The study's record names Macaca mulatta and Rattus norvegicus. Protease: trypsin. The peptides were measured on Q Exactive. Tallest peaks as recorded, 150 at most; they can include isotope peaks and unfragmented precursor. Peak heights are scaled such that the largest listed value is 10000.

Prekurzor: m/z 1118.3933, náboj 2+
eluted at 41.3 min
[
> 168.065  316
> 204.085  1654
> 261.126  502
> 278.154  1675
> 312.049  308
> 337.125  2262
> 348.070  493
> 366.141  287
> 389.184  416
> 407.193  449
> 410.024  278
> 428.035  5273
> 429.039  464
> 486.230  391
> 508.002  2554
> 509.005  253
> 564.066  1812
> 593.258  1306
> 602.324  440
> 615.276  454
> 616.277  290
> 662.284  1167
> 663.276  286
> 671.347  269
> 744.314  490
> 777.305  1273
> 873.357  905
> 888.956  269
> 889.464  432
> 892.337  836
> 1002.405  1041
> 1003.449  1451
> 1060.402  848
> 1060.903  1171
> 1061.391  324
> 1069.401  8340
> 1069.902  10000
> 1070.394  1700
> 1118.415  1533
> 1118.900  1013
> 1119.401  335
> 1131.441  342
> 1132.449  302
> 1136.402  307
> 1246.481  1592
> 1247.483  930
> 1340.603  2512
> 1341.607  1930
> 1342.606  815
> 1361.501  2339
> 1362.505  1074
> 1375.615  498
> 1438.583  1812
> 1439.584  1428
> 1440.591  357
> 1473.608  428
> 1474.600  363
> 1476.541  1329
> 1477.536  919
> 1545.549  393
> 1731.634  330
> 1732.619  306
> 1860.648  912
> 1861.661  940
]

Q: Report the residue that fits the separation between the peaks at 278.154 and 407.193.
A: Subtraction gives 129.039, which matches the residue mass of glutamate (E) (129.043).

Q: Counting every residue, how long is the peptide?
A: Its length is 18 residues.

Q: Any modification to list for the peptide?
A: Yes, this peptide carries phosphorylation on S13.

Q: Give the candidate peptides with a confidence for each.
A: {"RAEEEEEEEDDDS(ph)GEEMK": "99%"}

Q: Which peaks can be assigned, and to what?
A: 1069.902: parent-H3PO4++ isotope, 1069.401: parent-H3PO4++, 1361.501: b11, 278.154: y2, 1246.481: b10, 1476.541: b12, 593.258: y5, 777.305: y7-H3PO4, 662.284: y6-H3PO4, 1362.505: b11 isotope, 1002.405: b8, 1861.661: b16-H3PO4 isotope, 1247.483: b10 isotope, 1477.536: b12 isotope, 1860.648: b16-H3PO4, 873.357: b7, 892.337: y8-H3PO4, 261.126: y2-NH3, 744.314: b6, 615.276: b5, 407.193: y3, 389.184: y3-H2O, 1545.549: b13-H3PO4, 486.230: b4, 1131.441: b9, 1731.634: b15-H3PO4, 1136.402: y10-H3PO4, 1132.449: b9 isotope, 616.277: b5 isotope

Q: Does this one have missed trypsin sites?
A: 1 missed, following R1.

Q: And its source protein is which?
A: Dematin (DMTN, I0FPW9, Macaca mulatta), residues 214 to 231; number of other genes with the same peptide: 1.

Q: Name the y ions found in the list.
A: y2, y3 and y5.

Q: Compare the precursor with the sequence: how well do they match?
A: Calc. m/z 1118.3914, error +1.7 ppm.